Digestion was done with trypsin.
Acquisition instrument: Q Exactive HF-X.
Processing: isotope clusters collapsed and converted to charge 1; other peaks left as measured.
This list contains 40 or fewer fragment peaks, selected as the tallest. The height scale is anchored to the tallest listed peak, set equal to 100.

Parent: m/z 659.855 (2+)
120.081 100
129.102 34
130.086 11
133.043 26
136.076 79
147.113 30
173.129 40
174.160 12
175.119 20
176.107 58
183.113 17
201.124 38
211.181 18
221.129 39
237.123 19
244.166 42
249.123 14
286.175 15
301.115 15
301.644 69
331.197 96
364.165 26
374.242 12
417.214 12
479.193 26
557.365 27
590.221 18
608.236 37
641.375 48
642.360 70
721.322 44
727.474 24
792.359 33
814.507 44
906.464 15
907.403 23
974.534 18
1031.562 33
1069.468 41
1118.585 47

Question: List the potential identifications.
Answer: LSSGC(cam)SGILISPK (0.99)

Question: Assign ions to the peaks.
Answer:
m/z 147.113: y1
m/z 244.166: y2
m/z 331.197: y3
m/z 557.365: y5
m/z 727.474: y7
m/z 814.507: y8
m/z 974.534: y9
m/z 1031.562: y10
m/z 1118.585: y11
m/z 201.124: b2
m/z 129.102: y1-H2O
m/z 130.086: y1-NH3
m/z 183.113: b2-H2O
m/z 173.129: a2
m/z 133.043: immonium C(cam)

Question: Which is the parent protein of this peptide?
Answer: Inactive serine protease 35 (prss35.S, A0A1L8G3L1), residues 150 to 162; it is shared, with other genes numbering 1.

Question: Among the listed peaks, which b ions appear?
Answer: b2.